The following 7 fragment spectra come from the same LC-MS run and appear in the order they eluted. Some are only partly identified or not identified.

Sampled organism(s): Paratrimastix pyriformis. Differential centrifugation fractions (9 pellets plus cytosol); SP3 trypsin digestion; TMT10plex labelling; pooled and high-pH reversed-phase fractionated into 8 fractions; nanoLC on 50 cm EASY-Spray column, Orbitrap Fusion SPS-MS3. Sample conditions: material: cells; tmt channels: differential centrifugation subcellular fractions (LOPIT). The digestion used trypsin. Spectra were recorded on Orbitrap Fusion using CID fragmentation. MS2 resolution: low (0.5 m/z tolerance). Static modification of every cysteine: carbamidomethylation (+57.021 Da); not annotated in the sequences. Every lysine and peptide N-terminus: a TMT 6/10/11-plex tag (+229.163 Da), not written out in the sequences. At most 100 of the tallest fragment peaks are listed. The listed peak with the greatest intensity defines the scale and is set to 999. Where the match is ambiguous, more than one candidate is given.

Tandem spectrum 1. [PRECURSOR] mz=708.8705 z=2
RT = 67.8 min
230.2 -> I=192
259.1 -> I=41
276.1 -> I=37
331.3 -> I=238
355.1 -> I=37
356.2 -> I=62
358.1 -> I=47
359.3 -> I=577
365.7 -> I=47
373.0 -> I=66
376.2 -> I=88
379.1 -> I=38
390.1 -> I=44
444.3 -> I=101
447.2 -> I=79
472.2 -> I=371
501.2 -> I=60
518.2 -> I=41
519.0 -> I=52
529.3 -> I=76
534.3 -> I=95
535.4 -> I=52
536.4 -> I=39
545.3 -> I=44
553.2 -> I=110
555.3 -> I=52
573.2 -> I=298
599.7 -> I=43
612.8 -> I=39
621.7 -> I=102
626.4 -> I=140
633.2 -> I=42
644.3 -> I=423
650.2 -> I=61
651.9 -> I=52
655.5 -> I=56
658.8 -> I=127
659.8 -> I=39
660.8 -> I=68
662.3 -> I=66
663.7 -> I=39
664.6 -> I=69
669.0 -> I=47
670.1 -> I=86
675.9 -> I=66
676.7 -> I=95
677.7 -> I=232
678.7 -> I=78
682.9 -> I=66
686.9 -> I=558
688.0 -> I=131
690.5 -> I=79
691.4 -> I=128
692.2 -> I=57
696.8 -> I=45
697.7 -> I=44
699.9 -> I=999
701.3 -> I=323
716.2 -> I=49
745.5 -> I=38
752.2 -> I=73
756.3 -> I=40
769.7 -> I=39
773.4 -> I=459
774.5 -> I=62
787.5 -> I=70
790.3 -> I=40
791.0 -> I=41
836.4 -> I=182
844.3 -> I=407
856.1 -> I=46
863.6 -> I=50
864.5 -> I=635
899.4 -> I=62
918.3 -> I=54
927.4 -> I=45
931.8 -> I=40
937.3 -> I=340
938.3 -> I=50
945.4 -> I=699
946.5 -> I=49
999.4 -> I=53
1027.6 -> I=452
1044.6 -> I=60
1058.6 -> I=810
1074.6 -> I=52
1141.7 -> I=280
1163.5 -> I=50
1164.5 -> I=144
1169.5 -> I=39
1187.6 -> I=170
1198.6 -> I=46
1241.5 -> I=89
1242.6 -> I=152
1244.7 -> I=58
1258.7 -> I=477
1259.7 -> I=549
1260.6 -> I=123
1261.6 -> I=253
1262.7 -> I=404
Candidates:
1) ELTAGYYNTR | 0.99
Assigned peaks: 276.1 = y2; 390.1 = y3; 553.2 = y4; 716.2 = y5; 773.4 = y6; 844.3 = y7; 945.4 = y8; 1058.6 = y9; 359.3 = b1; 472.2 = b2; 573.2 = b3; 644.3 = b4; 701.3 = b5; 864.5 = b6; 1027.6 = b7; 1141.7 = b8; 1242.6 = b9; 259.1 = y2-17; 756.3 = y6-17; 927.4 = y8-18; 555.3 = b3-18; 626.4 = b4-18; 331.3 = a1; 444.3 = a2; 545.3 = a3; 836.4 = a6; 699.9 = parent-18(2+); 774.5 = y6 isotope; 946.5 = y8 isotope

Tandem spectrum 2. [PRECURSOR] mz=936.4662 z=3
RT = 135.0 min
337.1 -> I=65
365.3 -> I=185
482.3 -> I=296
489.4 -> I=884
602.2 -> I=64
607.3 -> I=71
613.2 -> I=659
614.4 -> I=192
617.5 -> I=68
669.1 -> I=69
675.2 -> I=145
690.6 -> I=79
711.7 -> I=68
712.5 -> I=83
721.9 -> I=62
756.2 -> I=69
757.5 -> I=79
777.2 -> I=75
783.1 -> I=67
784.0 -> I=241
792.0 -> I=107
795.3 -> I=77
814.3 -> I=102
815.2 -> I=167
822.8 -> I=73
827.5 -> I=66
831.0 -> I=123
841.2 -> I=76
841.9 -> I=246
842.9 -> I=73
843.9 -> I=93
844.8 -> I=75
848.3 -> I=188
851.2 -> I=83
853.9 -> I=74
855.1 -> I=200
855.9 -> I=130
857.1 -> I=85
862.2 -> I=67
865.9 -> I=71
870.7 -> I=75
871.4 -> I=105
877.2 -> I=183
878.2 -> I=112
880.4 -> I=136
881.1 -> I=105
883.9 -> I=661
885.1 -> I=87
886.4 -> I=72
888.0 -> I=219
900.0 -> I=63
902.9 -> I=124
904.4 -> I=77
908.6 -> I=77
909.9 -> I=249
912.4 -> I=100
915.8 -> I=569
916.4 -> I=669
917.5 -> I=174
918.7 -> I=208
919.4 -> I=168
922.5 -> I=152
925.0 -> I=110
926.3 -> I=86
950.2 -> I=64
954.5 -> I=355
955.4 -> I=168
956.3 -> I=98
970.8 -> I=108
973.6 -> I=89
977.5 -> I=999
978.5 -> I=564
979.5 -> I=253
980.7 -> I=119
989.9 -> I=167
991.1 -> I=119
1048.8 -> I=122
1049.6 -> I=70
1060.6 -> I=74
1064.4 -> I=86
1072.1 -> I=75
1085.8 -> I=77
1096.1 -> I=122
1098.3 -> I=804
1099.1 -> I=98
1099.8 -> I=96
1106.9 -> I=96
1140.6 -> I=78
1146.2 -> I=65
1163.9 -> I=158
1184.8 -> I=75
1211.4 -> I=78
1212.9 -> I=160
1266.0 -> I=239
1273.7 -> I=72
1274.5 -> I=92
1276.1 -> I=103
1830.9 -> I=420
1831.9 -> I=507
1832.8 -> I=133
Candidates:
1) PTDLQAVGEDEEDMAPPAVMPLPR | 0.99
Assigned peaks: 482.3 = y4; 613.2 = y5; 880.4 = y8; 977.5 = y9; 489.4 = y9(2+); 777.2 = y14(2+); 954.5 = b7; 1140.6 = b9; 757.5 = b12(2+); 815.2 = b13(2+); 1830.9 = b15; 915.8 = b15(2+); 1098.3 = b19(2+); 1163.9 = b20(2+); 871.4 = b14-18(2+); 827.5 = a6; 712.5 = y6 or y13(2+); 1048.8 = b18(2+) or y10; 614.4 = y5 isotope; 955.4 = b7 isotope; 978.5 = y9 isotope; 1831.9 = b15 isotope

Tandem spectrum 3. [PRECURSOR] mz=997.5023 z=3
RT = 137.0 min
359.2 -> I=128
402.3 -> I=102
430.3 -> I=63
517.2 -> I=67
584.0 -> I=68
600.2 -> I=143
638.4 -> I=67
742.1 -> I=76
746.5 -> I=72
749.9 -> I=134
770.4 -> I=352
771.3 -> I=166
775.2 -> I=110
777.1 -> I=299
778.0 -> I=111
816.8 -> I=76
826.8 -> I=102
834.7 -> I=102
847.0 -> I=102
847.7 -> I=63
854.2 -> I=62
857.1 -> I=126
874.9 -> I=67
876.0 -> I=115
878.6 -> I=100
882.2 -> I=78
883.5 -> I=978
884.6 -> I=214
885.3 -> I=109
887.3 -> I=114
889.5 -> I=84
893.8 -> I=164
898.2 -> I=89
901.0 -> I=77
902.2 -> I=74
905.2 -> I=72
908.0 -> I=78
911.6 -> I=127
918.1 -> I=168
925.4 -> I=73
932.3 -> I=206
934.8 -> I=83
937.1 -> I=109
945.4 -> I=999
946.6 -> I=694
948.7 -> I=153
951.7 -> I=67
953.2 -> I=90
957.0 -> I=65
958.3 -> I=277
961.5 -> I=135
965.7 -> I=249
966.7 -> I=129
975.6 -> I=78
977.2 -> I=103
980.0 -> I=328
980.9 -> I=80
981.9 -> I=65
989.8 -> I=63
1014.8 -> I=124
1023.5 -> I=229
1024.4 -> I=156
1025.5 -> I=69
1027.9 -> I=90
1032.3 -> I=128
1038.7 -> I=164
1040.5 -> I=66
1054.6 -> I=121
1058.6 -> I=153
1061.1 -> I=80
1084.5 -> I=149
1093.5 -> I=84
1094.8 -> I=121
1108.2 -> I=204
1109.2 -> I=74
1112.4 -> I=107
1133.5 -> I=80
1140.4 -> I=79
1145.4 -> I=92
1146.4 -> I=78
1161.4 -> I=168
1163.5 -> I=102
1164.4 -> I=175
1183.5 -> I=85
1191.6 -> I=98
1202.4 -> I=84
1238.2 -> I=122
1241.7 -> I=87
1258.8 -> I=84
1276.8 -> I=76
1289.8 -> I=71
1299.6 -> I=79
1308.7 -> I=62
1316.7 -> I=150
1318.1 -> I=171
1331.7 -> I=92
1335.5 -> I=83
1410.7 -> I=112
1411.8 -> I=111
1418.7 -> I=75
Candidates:
1) GDVVGLLPNFQQ(deam)SAGSGGMPAPYSASPR | 0.50
2) GDVVGLLPNFQ(deam)QSAGSGGMPAPYSASPR | 0.35
3) GDVVGLLPN(deam)FQQSAGSGGMPAPYSASPR | 0.10
Assigned peaks under the best match: 359.2 = y3; 430.3 = y4; 517.2 = y5; 945.4 = y9; 1133.5 = y11; 1054.6 = y21(2+); 402.3 = b2; 600.2 = b4; 770.4 = b6; 883.5 = b7; 1241.7 = b10; 901.0 = b16(2+); 1023.5 = b19(2+); 1316.7 = b25(2+); 771.3 = b6 isotope; 884.6 = b7 isotope; 946.6 = y9 isotope

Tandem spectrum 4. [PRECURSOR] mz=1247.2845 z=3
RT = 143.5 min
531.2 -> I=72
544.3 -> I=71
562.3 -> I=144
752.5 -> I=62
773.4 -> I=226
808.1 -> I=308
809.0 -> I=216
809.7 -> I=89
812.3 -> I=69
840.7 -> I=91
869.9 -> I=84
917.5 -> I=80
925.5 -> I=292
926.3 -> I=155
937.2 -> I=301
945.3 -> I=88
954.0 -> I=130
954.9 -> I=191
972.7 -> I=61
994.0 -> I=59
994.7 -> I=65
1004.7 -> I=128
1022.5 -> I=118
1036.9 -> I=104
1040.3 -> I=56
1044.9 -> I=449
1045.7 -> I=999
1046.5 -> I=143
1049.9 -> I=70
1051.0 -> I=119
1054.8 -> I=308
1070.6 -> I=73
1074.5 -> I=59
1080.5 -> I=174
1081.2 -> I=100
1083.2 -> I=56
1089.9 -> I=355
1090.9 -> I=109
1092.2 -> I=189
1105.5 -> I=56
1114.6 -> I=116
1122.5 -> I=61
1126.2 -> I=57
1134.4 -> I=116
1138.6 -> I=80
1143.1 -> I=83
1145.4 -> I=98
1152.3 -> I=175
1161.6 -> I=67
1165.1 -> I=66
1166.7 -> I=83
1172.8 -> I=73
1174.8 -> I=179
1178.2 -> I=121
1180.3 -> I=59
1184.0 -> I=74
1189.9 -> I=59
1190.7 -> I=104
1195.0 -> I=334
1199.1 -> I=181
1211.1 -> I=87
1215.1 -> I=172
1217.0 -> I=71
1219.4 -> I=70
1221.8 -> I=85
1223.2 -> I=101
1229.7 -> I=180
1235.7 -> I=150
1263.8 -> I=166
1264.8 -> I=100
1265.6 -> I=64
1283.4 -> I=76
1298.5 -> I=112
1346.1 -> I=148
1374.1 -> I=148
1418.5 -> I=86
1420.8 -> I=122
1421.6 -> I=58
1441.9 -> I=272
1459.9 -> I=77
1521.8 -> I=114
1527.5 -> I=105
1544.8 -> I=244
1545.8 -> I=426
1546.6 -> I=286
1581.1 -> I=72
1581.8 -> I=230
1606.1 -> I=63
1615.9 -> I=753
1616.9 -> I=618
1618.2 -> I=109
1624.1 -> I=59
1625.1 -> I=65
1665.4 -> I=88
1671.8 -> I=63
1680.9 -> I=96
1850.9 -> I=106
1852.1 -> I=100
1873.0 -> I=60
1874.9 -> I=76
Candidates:
1) GVTSTEIDEGTTTTGGIGTVAPSEFDEM(ox)FGEK via the M+2 peak | 0.55
2) TAQPGRM(ox)GSIWLFSDGMDSHVRQETTFIGNR | 0.05
Assigned peaks under the best match: 562.3 = y3; 917.5 = b7; 1161.6 = b9; 1420.8 = b12; 1521.8 = b13; 925.5 = b17(2+); 954.0 = b18(2+); 1004.7 = b19(2+); 1089.9 = b21(2+); 1441.9 = b27(2+); 544.3 = y3-18; 1229.7 = y8-18; 1044.9 = b20-18(2+)

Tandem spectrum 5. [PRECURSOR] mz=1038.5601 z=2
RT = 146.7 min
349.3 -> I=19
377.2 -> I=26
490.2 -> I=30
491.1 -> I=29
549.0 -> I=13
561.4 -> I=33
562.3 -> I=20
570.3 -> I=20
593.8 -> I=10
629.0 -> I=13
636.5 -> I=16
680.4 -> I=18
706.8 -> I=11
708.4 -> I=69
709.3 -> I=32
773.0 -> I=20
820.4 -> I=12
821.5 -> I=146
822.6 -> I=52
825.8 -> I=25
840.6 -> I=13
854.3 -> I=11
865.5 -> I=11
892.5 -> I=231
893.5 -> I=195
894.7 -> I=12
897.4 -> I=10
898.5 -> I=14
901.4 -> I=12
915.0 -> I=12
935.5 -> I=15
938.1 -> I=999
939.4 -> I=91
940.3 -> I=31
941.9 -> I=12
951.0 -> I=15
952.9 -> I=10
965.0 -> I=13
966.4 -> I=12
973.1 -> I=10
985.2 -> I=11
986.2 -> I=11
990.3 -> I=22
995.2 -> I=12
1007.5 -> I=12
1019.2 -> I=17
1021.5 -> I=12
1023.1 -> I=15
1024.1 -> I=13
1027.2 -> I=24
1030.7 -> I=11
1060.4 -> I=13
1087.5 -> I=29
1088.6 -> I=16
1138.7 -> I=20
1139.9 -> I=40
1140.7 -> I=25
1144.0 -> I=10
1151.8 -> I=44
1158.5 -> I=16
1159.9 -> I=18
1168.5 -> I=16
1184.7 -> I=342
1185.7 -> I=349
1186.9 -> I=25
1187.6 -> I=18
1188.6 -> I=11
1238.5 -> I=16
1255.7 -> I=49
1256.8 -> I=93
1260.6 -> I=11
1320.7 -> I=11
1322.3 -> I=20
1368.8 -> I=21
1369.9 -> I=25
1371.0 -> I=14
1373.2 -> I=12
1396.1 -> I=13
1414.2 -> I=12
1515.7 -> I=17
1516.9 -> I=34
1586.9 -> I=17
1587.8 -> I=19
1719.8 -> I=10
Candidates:
1) FLAFLAPPPQEEFQGR | 0.99
Assigned peaks: 990.3 = y8; 1087.5 = y9; 1184.7 = y10; 1255.7 = y11; 1368.8 = y12; 377.2 = b1; 561.4 = b3; 708.4 = b4; 821.5 = b5; 892.5 = b6; 709.3 = b4 isotope; 822.6 = b5 isotope; 1088.6 = y9 isotope

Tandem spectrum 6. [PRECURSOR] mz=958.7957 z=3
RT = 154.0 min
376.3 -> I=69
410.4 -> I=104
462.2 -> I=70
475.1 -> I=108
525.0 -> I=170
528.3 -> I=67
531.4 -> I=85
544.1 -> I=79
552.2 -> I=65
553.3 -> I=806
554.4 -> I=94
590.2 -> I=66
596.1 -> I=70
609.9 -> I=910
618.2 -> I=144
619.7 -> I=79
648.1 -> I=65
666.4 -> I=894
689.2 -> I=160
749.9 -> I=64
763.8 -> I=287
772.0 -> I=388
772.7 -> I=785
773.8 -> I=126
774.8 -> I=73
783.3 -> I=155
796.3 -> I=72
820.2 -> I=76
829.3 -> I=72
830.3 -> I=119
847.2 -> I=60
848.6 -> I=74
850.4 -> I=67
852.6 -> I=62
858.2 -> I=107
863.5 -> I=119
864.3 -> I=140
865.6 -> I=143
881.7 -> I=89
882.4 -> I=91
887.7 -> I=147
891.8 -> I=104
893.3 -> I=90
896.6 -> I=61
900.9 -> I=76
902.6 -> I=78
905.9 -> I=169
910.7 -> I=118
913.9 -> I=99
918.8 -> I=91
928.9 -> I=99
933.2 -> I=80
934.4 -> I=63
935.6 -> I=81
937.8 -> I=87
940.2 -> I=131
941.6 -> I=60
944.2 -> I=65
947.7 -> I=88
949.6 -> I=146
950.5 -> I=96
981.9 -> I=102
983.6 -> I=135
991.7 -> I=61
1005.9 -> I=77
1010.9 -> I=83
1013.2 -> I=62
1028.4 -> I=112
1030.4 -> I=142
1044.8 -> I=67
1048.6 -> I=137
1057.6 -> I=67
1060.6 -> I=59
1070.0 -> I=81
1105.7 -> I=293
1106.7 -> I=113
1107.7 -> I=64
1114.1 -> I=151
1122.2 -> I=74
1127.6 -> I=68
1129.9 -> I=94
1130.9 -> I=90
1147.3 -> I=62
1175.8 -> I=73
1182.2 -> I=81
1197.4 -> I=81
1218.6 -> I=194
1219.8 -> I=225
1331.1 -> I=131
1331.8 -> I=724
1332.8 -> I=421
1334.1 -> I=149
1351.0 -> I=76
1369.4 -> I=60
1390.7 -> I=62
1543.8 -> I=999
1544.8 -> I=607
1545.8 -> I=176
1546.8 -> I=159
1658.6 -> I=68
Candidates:
1) EACVMEVGIIPGNYESFMSDLQR | 0.99
Assigned peaks: 531.4 = y4; 618.2 = y5; 896.6 = y7; 983.6 = y8; 1543.8 = y13; 772.7 = y13(2+); 913.9 = y16(2+); 1028.4 = y18(2+); 590.2 = b3; 689.2 = b4; 949.6 = b6; 1048.6 = b7; 1105.7 = b8; 553.3 = b8(2+); 1218.6 = b9; 609.9 = b9(2+); 1331.8 = b10; 666.4 = b10(2+); 882.4 = b14(2+); 1351.0 = b22(2+); 950.5 = b6 isotope; 1106.7 = b8 isotope; 1332.8 = b10 isotope; 1544.8 = y13 isotope

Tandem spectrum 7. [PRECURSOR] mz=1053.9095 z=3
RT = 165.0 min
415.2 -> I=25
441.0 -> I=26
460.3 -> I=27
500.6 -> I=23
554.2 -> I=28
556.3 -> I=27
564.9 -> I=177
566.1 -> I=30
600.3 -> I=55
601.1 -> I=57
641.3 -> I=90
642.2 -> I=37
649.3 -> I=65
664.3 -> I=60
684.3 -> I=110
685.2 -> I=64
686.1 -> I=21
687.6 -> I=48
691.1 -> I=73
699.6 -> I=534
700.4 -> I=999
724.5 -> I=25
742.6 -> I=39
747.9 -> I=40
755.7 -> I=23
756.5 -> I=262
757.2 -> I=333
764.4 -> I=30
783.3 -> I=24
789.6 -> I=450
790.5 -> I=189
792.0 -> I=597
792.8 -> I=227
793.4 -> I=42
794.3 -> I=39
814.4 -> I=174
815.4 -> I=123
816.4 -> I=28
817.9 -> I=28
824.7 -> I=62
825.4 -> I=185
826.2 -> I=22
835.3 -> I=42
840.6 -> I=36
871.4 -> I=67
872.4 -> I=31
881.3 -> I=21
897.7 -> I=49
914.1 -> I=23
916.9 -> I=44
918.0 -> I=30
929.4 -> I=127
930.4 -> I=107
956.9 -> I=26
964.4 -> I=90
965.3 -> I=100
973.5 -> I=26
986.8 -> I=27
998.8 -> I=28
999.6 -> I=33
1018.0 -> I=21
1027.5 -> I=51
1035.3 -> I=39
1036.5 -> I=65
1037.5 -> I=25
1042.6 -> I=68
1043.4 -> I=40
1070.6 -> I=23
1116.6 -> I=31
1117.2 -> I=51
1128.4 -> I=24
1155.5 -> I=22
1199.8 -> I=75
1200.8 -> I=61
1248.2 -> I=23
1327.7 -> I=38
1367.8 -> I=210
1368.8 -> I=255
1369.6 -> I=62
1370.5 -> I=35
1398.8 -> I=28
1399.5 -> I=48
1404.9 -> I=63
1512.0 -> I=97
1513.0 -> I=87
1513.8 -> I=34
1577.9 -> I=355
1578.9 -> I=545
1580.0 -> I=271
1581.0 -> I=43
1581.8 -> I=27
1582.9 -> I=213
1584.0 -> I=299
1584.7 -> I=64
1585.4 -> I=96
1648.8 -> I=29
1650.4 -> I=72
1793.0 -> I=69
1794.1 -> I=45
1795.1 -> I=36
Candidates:
1) ANLLTEQEAQALAPLPDLLDPQETIAR | 0.99
Assigned peaks: 460.3 = y4; 814.4 = y7; 929.4 = y8; 1042.6 = y9; 1367.8 = y12; 684.3 = y12(2+); 1577.9 = y14; 789.6 = y14(2+); 825.4 = y15(2+); 415.2 = b2; 641.3 = b4; 742.6 = b5; 999.6 = b7; 564.9 = b8(2+); 1199.8 = b9; 1327.7 = b10; 1398.8 = b11; 1512.0 = b12; 756.5 = b12(2+); 1582.9 = b13; 792.0 = b13(2+); 840.6 = b14(2+); 1793.0 = b15; 724.5 = b5-18; 642.2 = b4 isotope; 1043.4 = y9 isotope; 1200.8 = b9 isotope; 1513.0 = b12 isotope; 1794.1 = b15 isotope